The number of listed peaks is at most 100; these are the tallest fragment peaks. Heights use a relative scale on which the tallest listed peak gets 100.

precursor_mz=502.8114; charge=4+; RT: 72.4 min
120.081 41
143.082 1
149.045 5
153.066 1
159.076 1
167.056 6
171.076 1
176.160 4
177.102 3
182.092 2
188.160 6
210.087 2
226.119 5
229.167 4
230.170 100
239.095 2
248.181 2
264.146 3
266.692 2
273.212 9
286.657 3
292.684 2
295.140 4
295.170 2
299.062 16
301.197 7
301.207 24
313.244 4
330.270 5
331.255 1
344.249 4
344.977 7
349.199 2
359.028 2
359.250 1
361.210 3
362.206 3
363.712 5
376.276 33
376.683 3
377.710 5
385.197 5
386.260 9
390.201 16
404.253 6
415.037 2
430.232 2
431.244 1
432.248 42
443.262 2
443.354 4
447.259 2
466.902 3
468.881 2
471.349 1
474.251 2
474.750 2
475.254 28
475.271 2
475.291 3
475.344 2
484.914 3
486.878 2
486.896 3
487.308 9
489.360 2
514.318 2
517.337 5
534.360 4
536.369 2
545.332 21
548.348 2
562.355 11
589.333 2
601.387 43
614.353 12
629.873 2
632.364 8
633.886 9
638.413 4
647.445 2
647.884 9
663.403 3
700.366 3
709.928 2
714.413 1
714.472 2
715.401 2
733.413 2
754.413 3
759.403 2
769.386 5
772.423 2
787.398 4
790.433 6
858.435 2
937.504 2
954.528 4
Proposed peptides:
- [TMT6plex]-AMLSTGFK[TMT6plex]IPQK[TMT6plex]	very strong, 99%
Chemical formula: C84[13C]12H161N18[15N]3O22S
Calculated monoisotopic mass: 2007.2159 Da
Error: +0.3 ppm
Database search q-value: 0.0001
Taxon: Mus musculus
What each peak is: y1 376.276, y3 601.387, y3++ 301.197, y4 714.472, y5++ 536.369, y7++ 638.413, b1 301.207, b2 432.248, b3 545.332, b4 632.364, b5 733.413, b6 790.433, b7 937.504, b8++ 647.884, y1-NH3 359.250, y2-NH3 487.308, y3-NH3++ 292.684, b4-H2O 614.353, b5-H2O 715.401, b6-H2O 772.423, a1 273.212, a2 404.253, a3 517.337, internal TG 159.076, internal PQ 226.119, internal K[TMT6plex]I-CO 443.354, internal K[TMT6plex]I 471.349, internal GFK[TMT6plex] 562.355, internal TGFK[TMT6plex] 663.403, F immonium 120.081, cleaved tag 230.170

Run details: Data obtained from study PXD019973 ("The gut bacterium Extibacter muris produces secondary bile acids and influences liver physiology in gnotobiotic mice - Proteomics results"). Source species: Mus musculus. The sample: material: liver. Protease for the digest: trypsin. Instrument = Q Exactive HF.